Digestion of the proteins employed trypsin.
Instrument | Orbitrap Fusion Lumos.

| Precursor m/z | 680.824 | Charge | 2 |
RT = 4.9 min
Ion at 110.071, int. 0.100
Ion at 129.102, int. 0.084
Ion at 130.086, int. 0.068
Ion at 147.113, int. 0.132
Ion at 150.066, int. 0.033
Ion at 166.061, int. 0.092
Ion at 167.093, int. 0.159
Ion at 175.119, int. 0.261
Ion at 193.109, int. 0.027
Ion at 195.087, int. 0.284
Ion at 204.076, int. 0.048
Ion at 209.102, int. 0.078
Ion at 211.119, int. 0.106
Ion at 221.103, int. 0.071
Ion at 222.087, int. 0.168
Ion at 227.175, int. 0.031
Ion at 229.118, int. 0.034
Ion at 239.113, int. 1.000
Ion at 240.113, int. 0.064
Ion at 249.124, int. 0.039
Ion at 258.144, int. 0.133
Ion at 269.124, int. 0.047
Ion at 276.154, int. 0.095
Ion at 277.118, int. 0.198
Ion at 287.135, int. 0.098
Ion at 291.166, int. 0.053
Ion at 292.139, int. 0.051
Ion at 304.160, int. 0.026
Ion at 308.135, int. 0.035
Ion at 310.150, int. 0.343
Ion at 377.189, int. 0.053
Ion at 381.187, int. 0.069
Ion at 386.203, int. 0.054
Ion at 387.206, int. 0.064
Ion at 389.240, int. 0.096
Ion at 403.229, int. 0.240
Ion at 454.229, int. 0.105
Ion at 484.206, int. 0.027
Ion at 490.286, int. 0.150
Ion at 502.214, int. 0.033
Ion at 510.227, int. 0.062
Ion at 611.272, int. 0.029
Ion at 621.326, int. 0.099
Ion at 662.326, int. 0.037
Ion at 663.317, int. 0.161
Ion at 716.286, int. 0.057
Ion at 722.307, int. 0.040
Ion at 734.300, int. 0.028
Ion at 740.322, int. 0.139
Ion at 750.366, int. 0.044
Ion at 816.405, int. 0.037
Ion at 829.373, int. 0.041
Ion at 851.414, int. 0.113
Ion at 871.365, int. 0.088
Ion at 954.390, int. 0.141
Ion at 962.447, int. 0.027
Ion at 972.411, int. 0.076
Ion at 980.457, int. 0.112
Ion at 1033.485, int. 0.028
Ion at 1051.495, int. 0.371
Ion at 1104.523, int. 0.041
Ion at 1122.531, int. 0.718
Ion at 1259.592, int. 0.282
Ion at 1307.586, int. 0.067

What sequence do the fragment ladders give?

With a charge of 2+, the precursor at m/z 680.824 amounts to 1359.633 Da as a neutral molecule.

y series, C-terminal end first, starting from the mass of water plus a proton (19.018):
y1 147.113: +128.095 = K
y2 276.154: +129.041 = E
y3 389.240: +113.086 = L/I
y4 490.286: +101.046 = T
y5 621.326: +131.040 = M
y6 750.366: +129.040 = E
y7 851.414: +101.048 = T
y8 980.457: +129.043 = E
y9 1051.495: +71.038 = A
y10 1122.531: +71.036 = A
y11 1259.592: +137.061 = H
Last y ion to whole peptide (MH+): 101.05 = T

b ladder, starting at 1.007 for a proton, read from the N-terminus:
b2 239.113: +238.106 = a gap that fits H + T (order open)
b3 310.150: +71.037 = A
b4 381.187: +71.037 = A
b5 510.227: +129.040 = E
b6 611.272: +101.045 = T
b7 740.322: +129.050 = E
b8 871.365: +131.043 = M
b9 972.411: +101.046 = T
End of the b ladder to MH+ - H2O: 370.22 = residues not identified by this step

matched_peptide = THAAETEMTLEK; calculated_mass = 1359.634 Da. Telling L from I takes more than these masses.

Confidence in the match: very high
Fragment matches: 110.071 -> H immonium; 129.102 -> y1-H2O; 130.086 -> y1-NH3; 147.113 -> y1; 209.102 -> int HA; 211.119 -> a2; 221.103 -> b2-H2O; 239.113 -> b2; 258.144 -> y2-H2O; 276.154 -> y2; 292.139 -> b3-H2O; 310.150 -> b3; 381.187 -> b4; 389.240 -> y3; 490.286 -> y4; 510.227 -> b5; 611.272 -> b6; 621.326 -> y5; 722.307 -> b7-H2O; 740.322 -> b7; 750.366 -> y6; 851.414 -> y7; 871.365 -> b8; 954.390 -> b9-H2O; 962.447 -> y8-H2O; 972.411 -> b9; 980.457 -> y8; 1033.485 -> y9-H2O; 1051.495 -> y9; 1104.523 -> y10-H2O; 1122.531 -> y10; 1259.592 -> y11